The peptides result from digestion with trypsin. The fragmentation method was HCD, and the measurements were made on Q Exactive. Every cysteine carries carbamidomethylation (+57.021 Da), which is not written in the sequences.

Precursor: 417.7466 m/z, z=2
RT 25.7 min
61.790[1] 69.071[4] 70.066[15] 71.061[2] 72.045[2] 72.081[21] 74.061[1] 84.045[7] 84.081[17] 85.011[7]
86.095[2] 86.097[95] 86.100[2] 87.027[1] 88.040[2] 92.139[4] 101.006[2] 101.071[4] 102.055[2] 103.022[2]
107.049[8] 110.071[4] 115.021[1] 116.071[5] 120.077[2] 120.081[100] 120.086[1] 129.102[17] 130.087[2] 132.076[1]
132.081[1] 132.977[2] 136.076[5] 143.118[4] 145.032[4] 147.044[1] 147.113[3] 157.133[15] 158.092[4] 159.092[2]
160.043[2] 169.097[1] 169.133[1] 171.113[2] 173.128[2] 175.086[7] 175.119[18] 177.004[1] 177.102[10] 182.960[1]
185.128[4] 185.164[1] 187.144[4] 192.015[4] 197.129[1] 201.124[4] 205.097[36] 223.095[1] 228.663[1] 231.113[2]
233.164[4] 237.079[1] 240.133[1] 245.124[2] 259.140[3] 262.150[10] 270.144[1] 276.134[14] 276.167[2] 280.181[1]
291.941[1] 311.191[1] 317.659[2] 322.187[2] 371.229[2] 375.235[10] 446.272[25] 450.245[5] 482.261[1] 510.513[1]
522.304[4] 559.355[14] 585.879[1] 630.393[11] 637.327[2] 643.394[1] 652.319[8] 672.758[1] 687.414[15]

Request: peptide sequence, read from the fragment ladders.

The precursor, m/z 417.7466 with charge state 2+, has neutral mass 833.479 Da.

We read the y series from the C-terminus, starting from water plus a proton (19.018):
y1 175.119: +156.101 = R
y2 276.167: +101.048 = T
y4 446.272: +170.105 = a gap, perhaps A + V, or G + L/I
y5 559.355: +113.083 = L/I
y6 630.393: +71.038 = A
y7 687.414: +57.021 = G
Delta mass, final y ion to intact peptide (MH+): 147.07 = F

We read the b series from the N-terminus, starting from a proton (1.007):
b2 205.097: +204.090 = a gap, perhaps F + G
b3 276.134: +71.037 = A

That gives FGAL{170.105}TR; these steps do not settle the rest. Any L could be I.

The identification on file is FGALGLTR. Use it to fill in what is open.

The gap of 170.105 is GL, calculated 170.106.
Total: 833.476 Da calculated, 833.479 Da from the precursor.

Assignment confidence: near certain, 99%
Annotation:
* 74.06 = Imm-T
* 86.10 = Imm-L/I
* 120.08 = Imm-F
* 143.12 = internal LG-CO
* 157.13 = internal AL-CO
* 158.09 = y1-NH3
* 171.11 = internal LG
* 175.12 = y1
* 177.10 = a2
* 185.13 = internal AL
* 205.10 = b2
* 259.14 = y2-NH3
* 276.13 = b3
* 276.17 = y2
* 280.18 = y5^2+
* 446.27 = y4
* 559.36 = y5
* 630.39 = y6
* 687.41 = y7